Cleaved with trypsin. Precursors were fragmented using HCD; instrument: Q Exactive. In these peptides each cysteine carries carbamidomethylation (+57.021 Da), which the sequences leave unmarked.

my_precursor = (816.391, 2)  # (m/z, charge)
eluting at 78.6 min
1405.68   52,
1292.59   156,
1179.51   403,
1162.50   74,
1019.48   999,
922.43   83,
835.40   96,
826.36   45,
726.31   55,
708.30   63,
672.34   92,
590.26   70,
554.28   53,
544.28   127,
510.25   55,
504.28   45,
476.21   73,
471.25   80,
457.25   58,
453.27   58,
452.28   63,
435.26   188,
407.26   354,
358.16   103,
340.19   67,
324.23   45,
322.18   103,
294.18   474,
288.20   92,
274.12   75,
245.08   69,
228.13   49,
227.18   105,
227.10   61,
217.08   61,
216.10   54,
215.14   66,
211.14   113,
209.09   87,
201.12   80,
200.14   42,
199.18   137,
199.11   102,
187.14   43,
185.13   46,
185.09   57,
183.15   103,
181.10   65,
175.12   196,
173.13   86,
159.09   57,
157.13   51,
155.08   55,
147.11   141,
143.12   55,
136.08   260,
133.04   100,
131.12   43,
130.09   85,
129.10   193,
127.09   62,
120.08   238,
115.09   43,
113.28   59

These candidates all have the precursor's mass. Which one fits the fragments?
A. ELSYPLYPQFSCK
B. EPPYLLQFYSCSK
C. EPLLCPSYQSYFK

(C)
Per candidate, the matched b and y ions number 1 for A, 3 for B and 16 for C.

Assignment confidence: 99%
Fragment ions: y1 = 147.11 | y2 = 294.18 | y3 = 457.25 | y4 = 544.28 | y5 = 672.34 | y6 = 835.40 | y7 = 922.43 | y8 = 1019.48 | y8++ = 510.25 | y9 = 1179.51 | y9++ = 590.26 | y10 = 1292.59 | y11 = 1405.68 | b2 = 227.10 | b3 = 340.19 | b4 = 453.27 | y1-H2O = 129.10 | y1-NH3 = 130.09 | y9-NH3 = 1162.50 | b2-H2O = 209.09 | b3-H2O = 322.18 | b4-H2O = 435.26 | a2 = 199.11 | internal PL-CO = 183.15 | internal PS = 185.09 | internal LL-CO = 199.18 | internal PL = 211.14 | internal QS = 216.10 | internal LL = 227.18 | internal LC = 274.12 | internal PLL = 324.23 | internal PSYQ = 476.21 | internal PSYQSY = 726.31 | imm F = 120.08 | imm C(cam) = 133.04 | imm Y = 136.08